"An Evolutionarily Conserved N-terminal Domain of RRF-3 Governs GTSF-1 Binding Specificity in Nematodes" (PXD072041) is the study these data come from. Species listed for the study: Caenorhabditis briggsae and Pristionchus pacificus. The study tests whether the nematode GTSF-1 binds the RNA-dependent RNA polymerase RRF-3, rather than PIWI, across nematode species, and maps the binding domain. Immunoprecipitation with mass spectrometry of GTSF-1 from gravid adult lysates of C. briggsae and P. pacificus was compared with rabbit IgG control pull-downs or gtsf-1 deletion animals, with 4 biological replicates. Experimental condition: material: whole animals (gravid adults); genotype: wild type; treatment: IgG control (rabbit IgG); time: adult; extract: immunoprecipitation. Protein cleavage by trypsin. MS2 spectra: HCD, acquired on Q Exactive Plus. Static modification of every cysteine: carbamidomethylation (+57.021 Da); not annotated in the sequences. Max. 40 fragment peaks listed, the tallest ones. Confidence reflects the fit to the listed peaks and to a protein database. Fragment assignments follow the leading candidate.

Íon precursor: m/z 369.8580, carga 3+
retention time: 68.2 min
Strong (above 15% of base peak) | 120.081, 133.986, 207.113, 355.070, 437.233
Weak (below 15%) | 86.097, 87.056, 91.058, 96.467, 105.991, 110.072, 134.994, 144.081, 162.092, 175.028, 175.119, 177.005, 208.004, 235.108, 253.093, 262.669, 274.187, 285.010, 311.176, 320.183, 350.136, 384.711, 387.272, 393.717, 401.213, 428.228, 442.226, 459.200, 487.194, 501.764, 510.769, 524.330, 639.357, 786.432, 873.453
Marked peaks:
a2+ 207.113
y7++ 437.233
imm. F 120.081
y5+ 639.357
y4++ 262.669
b2+ 235.108
y5++ 320.183
y6++ 393.717
y4+ 524.330
y3+ 387.272
y1+ 175.119
imm. L/I 86.097
y2+ 274.187
imm. H 110.072
y7-H2O++ 428.228
y8++ 510.769
y6-H2O++ 384.711
y8-H2O++ 501.764
y6+ 786.432
int(SFDH) 487.194
y5-H2O++ 311.176
y7+ 873.453
int(DH) 253.093
int(SFD) 350.136
Candidates, best first:
#1 SFSFDHIVR - 0.99
Formula: C51H74N14O14
Calculated mass: 1106.5509 Da
Precursor mass error: +1.2 ppm
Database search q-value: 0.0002
Organism: Pristionchus pacificus
Order not fixed by the main ion series: none